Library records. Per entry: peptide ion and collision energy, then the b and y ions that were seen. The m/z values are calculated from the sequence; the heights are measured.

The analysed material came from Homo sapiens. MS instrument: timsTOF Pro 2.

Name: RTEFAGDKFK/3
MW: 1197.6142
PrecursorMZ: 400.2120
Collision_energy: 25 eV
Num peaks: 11
294.181 78 y_2+
387.199 100 b_3+
422.276 52 y_3+
471.240 29 y_8++
534.267 73 b_4+
537.303 52 y_4+
594.325 94 y_5+
605.304 55 b_5+
665.362 57 y_6+
777.353 23 b_7+
905.448 50 b_8+

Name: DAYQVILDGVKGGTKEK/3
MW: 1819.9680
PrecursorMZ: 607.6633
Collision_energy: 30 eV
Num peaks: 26
276.155 18 y_2+
310.174 27 y_6++
350.135 49 b_3+
374.222 21 y_7++
452.267 25 y_9++
478.193 19 b_4+
509.780 46 y_10++
562.320 22 y_5+
566.322 24 y_11++
577.262 14 b_5+
619.341 13 y_6+
622.864 100 y_12++
672.398 96 y_13++
690.346 16 b_6+
709.370 17 b_14++
736.428 80 y_14++
747.436 13 y_7+
803.430 22 b_7+
817.959 56 y_15++
846.504 11 y_8+
903.526 19 y_9+
975.478 16 b_9+
1018.553 19 y_10+
1131.637 16 y_11+
1244.721 8 y_12+
1343.789 6 y_13+

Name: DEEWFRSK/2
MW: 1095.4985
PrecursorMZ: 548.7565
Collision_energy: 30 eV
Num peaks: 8
245.077 39 b_2+
374.119 55 b_3+
390.246 19 y_3+
537.314 100 y_4+
723.394 45 y_5+
852.436 25 y_6+
863.368 59 b_6+
950.400 19 b_7+

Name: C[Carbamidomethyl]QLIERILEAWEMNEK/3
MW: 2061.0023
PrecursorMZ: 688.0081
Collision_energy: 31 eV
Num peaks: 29
289.096 31 b_2+
390.198 41 y_3+
402.181 48 b_3+
454.203 40 y_7++
457.250 49 b_7++
513.792 100 b_8++
515.265 53 b_4+
518.724 31 y_8++
521.239 27 y_4+
575.266 65 y_9++
578.313 38 b_9++
613.832 44 b_10++
650.281 27 y_5+
706.871 8 b_11++
709.858 58 y_11++
771.393 33 b_12++
774.380 54 y_12++
830.922 77 y_13++
836.361 44 y_6+
887.464 93 y_14++
907.398 40 y_7+
913.492 17 b_7+
951.493 33 y_15++
958.456 41 b_15++
1026.576 17 b_8+
1036.440 34 y_8+
1155.619 19 b_9+
1226.656 11 b_10+
1262.609 25 y_10+

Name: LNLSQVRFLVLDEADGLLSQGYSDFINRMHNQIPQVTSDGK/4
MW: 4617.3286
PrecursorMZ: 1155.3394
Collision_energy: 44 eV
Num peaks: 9
585.853 70 b_10++
662.336 100 y_12++
831.421 61 y_8+
944.505 54 y_9+
1071.631 83 b_9+
1268.106 43 y_22++
1311.622 62 y_23++
1368.164 30 y_24++
1447.750 46 b_26++

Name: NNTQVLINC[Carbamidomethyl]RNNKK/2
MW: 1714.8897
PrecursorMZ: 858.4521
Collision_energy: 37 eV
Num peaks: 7
458.199 47 b_4+
557.268 100 b_5+
659.395 92 y_5+
783.436 51 b_7+
933.468 78 y_7+
1159.636 22 y_9+
1213.611 47 b_10+

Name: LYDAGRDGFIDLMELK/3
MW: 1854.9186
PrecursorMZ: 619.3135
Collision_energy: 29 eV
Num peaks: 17
260.197 26 y_2+
277.155 12 b_2+
392.182 55 b_3+
424.698 32 b_8++
520.280 23 y_4+
612.288 34 b_11++
633.364 42 y_5+
697.361 54 y_12++
732.879 63 y_13++
748.391 38 y_6+
790.393 100 y_14++
791.368 11 b_7+
861.475 20 y_7+
871.925 68 y_15++
995.458 33 b_9+
1223.569 35 b_11+
1336.653 7 b_12+

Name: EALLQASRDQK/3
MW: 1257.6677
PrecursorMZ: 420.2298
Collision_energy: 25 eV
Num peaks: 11
275.171 35 y_2+
352.688 86 y_6++
416.717 47 y_7++
473.259 98 y_8++
529.801 65 y_9++
565.320 98 y_10++
633.331 24 y_5+
704.369 100 y_6+
832.427 29 y_7+
945.511 21 y_8+
984.511 48 b_9+